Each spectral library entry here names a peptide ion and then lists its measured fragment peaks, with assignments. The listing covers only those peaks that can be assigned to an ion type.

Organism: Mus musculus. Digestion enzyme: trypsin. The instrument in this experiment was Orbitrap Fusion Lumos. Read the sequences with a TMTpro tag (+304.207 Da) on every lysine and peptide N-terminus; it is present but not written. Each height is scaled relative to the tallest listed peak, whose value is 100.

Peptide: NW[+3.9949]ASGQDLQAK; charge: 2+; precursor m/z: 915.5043
m_z = 305.214, ab = 46, annotation = intact tag | m_z = 391.262, ab = 14, annotation = a1 | m_z = 419.257, ab = 51, annotation = b1
m_z = 451.320, ab = 84, annotation = y1 | m_z = 522.357, ab = 76, annotation = y2 | m_z = 609.332, ab = 66, annotation = b2
m_z = 633.390, ab = 12, annotation = y3-NH3 | m_z = 650.416, ab = 34, annotation = y3 | m_z = 652.373, ab = 23, annotation = a3
m_z = 680.369, ab = 57, annotation = b3 | m_z = 739.403, ab = 12, annotation = a4 | m_z = 763.500, ab = 64, annotation = y4
m_z = 767.401, ab = 31, annotation = b4 | m_z = 824.421, ab = 17, annotation = b5 | m_z = 878.527, ab = 27, annotation = y5
m_z = 924.484, ab = 7, annotation = a6 | m_z = 952.481, ab = 27, annotation = b6 | m_z = 1046.581, ab = 8, annotation = y7-NH3
m_z = 1049.496, ab = 10, annotation = b7-H2O | m_z = 1063.607, ab = 27, annotation = y7 | m_z = 1067.508, ab = 100, annotation = b7
m_z = 1150.638, ab = 33, annotation = y8 | m_z = 1152.595, ab = 7, annotation = a8 | m_z = 1180.589, ab = 38, annotation = b8
m_z = 1221.676, ab = 17, annotation = y9 | m_z = 1280.661, ab = 11, annotation = a9 | m_z = 1308.648, ab = 40, annotation = b9
m_z = 1379.683, ab = 22, annotation = b10
Match probability: 90%

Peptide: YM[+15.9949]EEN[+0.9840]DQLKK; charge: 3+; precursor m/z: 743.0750
m_z = 305.214, ab = 57, annotation = intact tag | m_z = 440.284, ab = 100, annotation = a1 | m_z = 442.316, ab = 14, annotation = y2++
m_z = 451.320, ab = 91, annotation = y1 | m_z = 468.278, ab = 55, annotation = b1 | m_z = 551.316, ab = 15, annotation = b2-CH4SO
m_z = 680.359, ab = 19, annotation = b3-CH4SO | m_z = 797.951, ab = 10, annotation = y8-H2O++ | m_z = 809.403, ab = 27, annotation = b4-CH4SO
m_z = 883.625, ab = 15, annotation = y2 | m_z = 888.952, ab = 13, annotation = b9++ | m_z = 924.429, ab = 59, annotation = b5-CH4SO
m_z = 988.427, ab = 26, annotation = b5 | m_z = 1039.455, ab = 36, annotation = b6-CH4SO | m_z = 1103.456, ab = 17, annotation = b6
m_z = 1124.766, ab = 48, annotation = y4 | m_z = 1167.518, ab = 14, annotation = b7-CH4SO | m_z = 1239.795, ab = 89, annotation = y5
m_z = 1354.823, ab = 26, annotation = y6 | m_z = 1695.945, ab = 10, annotation = y9-CH4SO
Match probability: 99%

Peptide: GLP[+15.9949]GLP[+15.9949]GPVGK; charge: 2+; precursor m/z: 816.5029
m_z = 171.076, ab = 4, annotation = internal-P[+15.9949]G | m_z = 284.160, ab = 3, annotation = internal-LP[+15.9949]G | m_z = 305.214, ab = 19, annotation = intact tag
m_z = 362.235, ab = 39, annotation = b1 | m_z = 367.197, ab = 5, annotation = internal-P[+15.9949]GPV | m_z = 447.325, ab = 26, annotation = a2
m_z = 451.319, ab = 29, annotation = y1 | m_z = 475.319, ab = 53, annotation = b2 | m_z = 508.341, ab = 32, annotation = y2
m_z = 617.394, ab = 3, annotation = a4 | m_z = 645.387, ab = 23, annotation = b4 | m_z = 704.461, ab = 18, annotation = y4
m_z = 730.477, ab = 26, annotation = a5 | m_z = 758.472, ab = 43, annotation = b5 | m_z = 761.484, ab = 5, annotation = y5
m_z = 874.530, ab = 100, annotation = y6 | m_z = 928.535, ab = 8, annotation = b7 | m_z = 987.612, ab = 4, annotation = y7
m_z = 1044.639, ab = 3, annotation = y8 | m_z = 1124.658, ab = 5, annotation = b9 | m_z = 1157.682, ab = 28, annotation = y9
m_z = 1181.678, ab = 3, annotation = b10 | m_z = 1270.770, ab = 2, annotation = y10
Match probability: 90%

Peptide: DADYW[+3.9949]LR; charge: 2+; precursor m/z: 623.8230
m_z = 136.075, ab = 24, annotation = imm(Y) | m_z = 158.092, ab = 8, annotation = y1-NH3 | m_z = 175.118, ab = 68, annotation = y1
m_z = 271.176, ab = 12, annotation = y2-NH3 | m_z = 288.203, ab = 8, annotation = y2 | m_z = 305.214, ab = 28, annotation = intact tag
m_z = 354.144, ab = 8, annotation = internal-YW[+3.9949] | m_z = 420.241, ab = 13, annotation = b1 | m_z = 461.250, ab = 27, annotation = y3-NH3
m_z = 478.277, ab = 7, annotation = y3 | m_z = 606.305, ab = 64, annotation = b3 | m_z = 641.340, ab = 100, annotation = y4
m_z = 769.368, ab = 11, annotation = b4 | m_z = 827.404, ab = 67, annotation = y6 | m_z = 959.442, ab = 17, annotation = b5
Match probability: 90%

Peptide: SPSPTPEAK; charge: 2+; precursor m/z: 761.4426
m_z = 171.113, ab = 3, annotation = internal-PT-CO | m_z = 199.108, ab = 3, annotation = internal-PT | m_z = 227.102, ab = 4, annotation = internal-PE
m_z = 298.140, ab = 4, annotation = internal-PEA | m_z = 305.214, ab = 25, annotation = intact tag | m_z = 364.251, ab = 17, annotation = a1
m_z = 383.193, ab = 4, annotation = internal-PSPT | m_z = 392.246, ab = 92, annotation = b1 | m_z = 451.319, ab = 29, annotation = y1
m_z = 473.779, ab = 3, annotation = y6++ | m_z = 522.357, ab = 26, annotation = y2 | m_z = 548.336, ab = 7, annotation = a3
m_z = 558.319, ab = 3, annotation = b3-H2O | m_z = 576.330, ab = 29, annotation = b3 | m_z = 609.287, ab = 3, annotation = internal-PSPTPE
m_z = 651.397, ab = 6, annotation = y3 | m_z = 746.436, ab = 11, annotation = a5 | m_z = 748.451, ab = 100, annotation = y4
m_z = 756.417, ab = 3, annotation = b5-H2O | m_z = 774.430, ab = 24, annotation = b5 | m_z = 849.502, ab = 5, annotation = y5
m_z = 928.540, ab = 5, annotation = y6-H2O | m_z = 946.550, ab = 39, annotation = y6 | m_z = 1000.527, ab = 9, annotation = b7
m_z = 1033.581, ab = 7, annotation = y7 | m_z = 1043.569, ab = 4, annotation = a8 | m_z = 1071.559, ab = 7, annotation = b8
m_z = 1112.624, ab = 5, annotation = y8-H2O | m_z = 1130.633, ab = 41, annotation = y8
Match probability: 99%